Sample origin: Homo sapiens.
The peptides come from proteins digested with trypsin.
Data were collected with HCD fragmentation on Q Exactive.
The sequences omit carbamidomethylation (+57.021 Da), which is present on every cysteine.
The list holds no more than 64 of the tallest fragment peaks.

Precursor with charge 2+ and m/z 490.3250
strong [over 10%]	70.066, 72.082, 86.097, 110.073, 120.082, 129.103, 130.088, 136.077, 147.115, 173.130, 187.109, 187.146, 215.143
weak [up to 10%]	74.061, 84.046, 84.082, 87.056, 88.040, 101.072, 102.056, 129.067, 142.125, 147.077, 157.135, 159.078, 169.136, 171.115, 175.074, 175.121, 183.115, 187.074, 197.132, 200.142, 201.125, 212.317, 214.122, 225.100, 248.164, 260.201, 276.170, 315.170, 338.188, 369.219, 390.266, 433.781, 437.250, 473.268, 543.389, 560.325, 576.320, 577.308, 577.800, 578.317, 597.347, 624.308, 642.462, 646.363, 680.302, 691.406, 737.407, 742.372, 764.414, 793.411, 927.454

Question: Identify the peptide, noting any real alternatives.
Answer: ISHVIIGLK
Match probability: 0.99
Alternatives: none found

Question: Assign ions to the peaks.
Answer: L/I immonium = 86.097, V immonium = 72.082, y1 = 147.115, y1-H2O = 129.103, a2 = 173.130, y1-NH3 = 130.088, H immonium = 110.073, K-NH3 immonium = 84.082, y7²⁺ = 390.266, y8²⁺ = 433.781, b2 = 201.125, y6 = 642.462, y5 = 543.389, internal IG = 171.115, b2-H2O = 183.115, internal SH = 225.100, b3 = 338.188, y2 = 260.201, b4 = 437.250

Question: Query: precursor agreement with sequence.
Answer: The error is +13.1 ppm relative to the theoretical m/z of 490.3186.

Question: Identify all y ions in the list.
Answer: y1, y2, y5, y6, y7 and y8.

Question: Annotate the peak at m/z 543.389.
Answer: The signal at m/z 543.389 corresponds to y5, namely the last 5 residues (IIGLK), charge 1+.

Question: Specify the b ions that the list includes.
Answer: b2, b3 and b4.